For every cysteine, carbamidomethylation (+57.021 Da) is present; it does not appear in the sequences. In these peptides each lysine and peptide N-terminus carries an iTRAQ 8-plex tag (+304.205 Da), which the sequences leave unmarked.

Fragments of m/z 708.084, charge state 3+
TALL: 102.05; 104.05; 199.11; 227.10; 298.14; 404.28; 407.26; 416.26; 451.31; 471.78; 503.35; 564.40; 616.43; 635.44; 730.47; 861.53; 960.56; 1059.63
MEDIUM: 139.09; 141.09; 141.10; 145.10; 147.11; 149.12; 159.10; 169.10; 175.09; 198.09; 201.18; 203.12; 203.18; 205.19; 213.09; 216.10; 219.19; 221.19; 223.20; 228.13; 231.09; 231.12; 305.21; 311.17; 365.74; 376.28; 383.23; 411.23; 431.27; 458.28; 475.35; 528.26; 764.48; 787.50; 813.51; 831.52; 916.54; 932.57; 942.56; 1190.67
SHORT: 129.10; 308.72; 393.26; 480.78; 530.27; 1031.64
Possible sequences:
  VVLNTEVMAPEAIK | firm, 99%
Mods: only the fixed ones
Cleavages seen: 13 of 13
Species: Capra hircus
Precursor neutral mass: 2121.230 Da
Order not fixed by the main ion series: none
Fragment matches:
451.31	y1
564.40	y2
635.44	y3
764.48	y4
861.53	y5
431.27	y5²⁺
932.57	y6
404.28	b1
503.35	b2
616.43	b3
730.47	b4
831.52	b5
960.56	b6
1059.63	b7
1190.67	b8
458.28	y6-NH3²⁺
813.51	b5-H2O
942.56	b6-H2O
376.28	a1
475.35	a2
1031.64	a7
141.10	int(AP-CO)
169.10	int(AP)
198.09	int(NT-H2O)
199.11	int(PE-CO)
216.10	int(NT)
227.10	int(PE)
228.13	int(LN)
298.14	int(APE)
102.05	immonium E
104.05	immonium M
305.21	tag ion

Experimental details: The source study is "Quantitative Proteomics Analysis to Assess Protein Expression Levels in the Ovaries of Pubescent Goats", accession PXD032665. The sample was sourced from Capra hircus. Ovarian proteins extracted, trypsin digested, iTRAQ labelled and pooled; Easy-nLC 1200 C18 nano-LC (60 min gradient) coupled to Orbitrap Exploris 480, nano-ESI positive, data-dependent acquisition with HCD. Conditions of this sample: strain: Anhui white goat; material: ovary; itraq mix: prepubertal and pubertal ovaries. The protease here was trypsin.